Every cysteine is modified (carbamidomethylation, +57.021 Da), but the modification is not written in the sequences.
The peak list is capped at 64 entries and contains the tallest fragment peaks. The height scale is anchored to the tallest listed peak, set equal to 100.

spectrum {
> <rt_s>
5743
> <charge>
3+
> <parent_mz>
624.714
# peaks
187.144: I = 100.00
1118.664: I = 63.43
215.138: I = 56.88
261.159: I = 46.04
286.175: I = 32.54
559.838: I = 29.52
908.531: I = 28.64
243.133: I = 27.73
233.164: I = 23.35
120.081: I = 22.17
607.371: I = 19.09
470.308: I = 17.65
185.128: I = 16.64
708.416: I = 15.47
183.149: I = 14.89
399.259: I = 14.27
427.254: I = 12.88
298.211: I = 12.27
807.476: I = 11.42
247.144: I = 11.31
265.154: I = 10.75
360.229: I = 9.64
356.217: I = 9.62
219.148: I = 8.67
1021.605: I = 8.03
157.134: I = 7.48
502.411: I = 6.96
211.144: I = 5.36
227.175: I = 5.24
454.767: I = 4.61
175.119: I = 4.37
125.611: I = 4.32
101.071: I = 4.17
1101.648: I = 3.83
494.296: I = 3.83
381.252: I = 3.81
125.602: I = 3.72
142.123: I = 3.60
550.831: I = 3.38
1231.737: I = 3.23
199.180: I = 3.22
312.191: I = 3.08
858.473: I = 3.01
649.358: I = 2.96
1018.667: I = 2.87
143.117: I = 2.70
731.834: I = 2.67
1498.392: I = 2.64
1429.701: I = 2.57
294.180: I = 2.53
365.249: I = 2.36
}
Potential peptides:
1. TIALLEIPLTVTHPVVR [confident]
Formula: C87H150N22O23; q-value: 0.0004; Measured neutral mass: 1871.120 Da; Specificity: one end was not made by the enzyme; Order taken from the database: T1-I2, L5-E6, P14-V16
Peak assignments: 157.134 = int. IA-CO; 175.119 = y1; 183.149 = int. IP-CO; 185.128 = int. IA; 187.144 = a2; 199.180 = int. LL-CO; 211.144 = int. IP; 215.138 = b2; 227.175 = int. LL; 243.133 = int. LE; 286.175 = b3; 294.180 = int. PLT-H2O; 298.211 = int. IAL; 312.191 = int. PLT; 356.217 = int. LLE; 381.252 = b4-H2O; 399.259 = b4; 427.254 = int. ALLE; 454.767 = y8 2+; 470.308 = y4; 550.831 = y10-H2O 2+; 559.838 = y10 2+; 607.371 = y5; 708.416 = y6; 807.476 = y7; 908.531 = y8; 1021.605 = y9; 1101.648 = y10-NH3; 1118.664 = y10; 1231.737 = y11

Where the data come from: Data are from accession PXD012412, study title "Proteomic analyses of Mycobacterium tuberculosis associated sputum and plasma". Species listed for the study: Mycobacterium tuberculosis and Homo sapiens. Experimental condition: extract: FASP tryptic digest. Enzyme used for proteolysis: trypsin. MS instrument: Q Exactive | fragmentation: HCD.